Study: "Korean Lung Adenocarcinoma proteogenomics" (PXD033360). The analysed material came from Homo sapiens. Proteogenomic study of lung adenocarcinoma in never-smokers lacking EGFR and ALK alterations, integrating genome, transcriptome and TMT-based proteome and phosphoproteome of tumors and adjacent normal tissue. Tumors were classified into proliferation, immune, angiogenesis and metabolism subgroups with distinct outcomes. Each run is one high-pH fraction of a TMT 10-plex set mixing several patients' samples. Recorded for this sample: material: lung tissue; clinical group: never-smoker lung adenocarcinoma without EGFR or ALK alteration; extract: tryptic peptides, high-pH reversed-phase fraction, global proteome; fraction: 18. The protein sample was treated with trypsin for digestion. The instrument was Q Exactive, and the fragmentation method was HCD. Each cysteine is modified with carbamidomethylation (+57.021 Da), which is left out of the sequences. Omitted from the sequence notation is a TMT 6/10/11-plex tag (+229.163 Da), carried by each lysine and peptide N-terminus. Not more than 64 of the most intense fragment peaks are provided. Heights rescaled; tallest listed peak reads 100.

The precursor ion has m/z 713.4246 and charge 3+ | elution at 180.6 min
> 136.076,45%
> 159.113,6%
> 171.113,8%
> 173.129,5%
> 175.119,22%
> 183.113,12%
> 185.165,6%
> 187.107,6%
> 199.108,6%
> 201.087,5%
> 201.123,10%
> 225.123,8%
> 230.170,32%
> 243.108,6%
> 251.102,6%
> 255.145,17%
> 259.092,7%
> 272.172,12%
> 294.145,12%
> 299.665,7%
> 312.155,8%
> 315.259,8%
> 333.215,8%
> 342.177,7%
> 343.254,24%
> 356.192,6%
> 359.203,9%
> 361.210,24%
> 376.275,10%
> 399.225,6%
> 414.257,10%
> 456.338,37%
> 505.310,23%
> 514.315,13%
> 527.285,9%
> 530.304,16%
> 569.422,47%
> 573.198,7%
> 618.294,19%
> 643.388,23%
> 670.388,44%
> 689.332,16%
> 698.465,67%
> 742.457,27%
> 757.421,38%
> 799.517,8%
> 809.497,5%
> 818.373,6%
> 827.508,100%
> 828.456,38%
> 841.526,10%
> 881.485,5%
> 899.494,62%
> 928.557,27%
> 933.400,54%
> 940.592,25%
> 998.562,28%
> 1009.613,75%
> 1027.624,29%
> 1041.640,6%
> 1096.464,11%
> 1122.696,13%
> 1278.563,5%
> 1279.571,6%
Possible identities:
#1 IIIEELSLVAASPTLSPR (confidence 99%)
Mods: only the fixed ones; Chemical formula: C94[13C]4H169N22[15N]O29; Calculated monoisotopic mass: 2137.2561 Da; Explained intensity: 64%; Backbone bonds with an ion: 15 of 17; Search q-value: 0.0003; Neutral mass: 2137.252 Da; Residues the ladder does not order: P13-L15
Ion assignments: 171.113 (int VA); 173.129 (int LS-CO); 175.119 (y1+); 183.113 (int LS-H2O); 199.108 (int PT); 201.123 (int LS); 230.170 (tag ion); 255.145 (y2-NH3+); 259.092 (int EE); 272.172 (y2+); 315.259 (a1+); 342.177 (y3-NH3+); 343.254 (b1+); 359.203 (y3+); 399.225 (int SPTL); 456.338 (b2+); 569.422 (b3+); 670.388 (y6+); 698.465 (b4+); 757.421 (y7+); 799.517 (a5+); 809.497 (b5-H2O+); 827.508 (b5+); 828.456 (y8+); 881.485 (y9-H2O+); 899.494 (y9+); 940.592 (b6+); 998.562 (y10+); 1009.613 (b7-H2O+); 1027.624 (b7+); 1122.696 (b8-H2O+)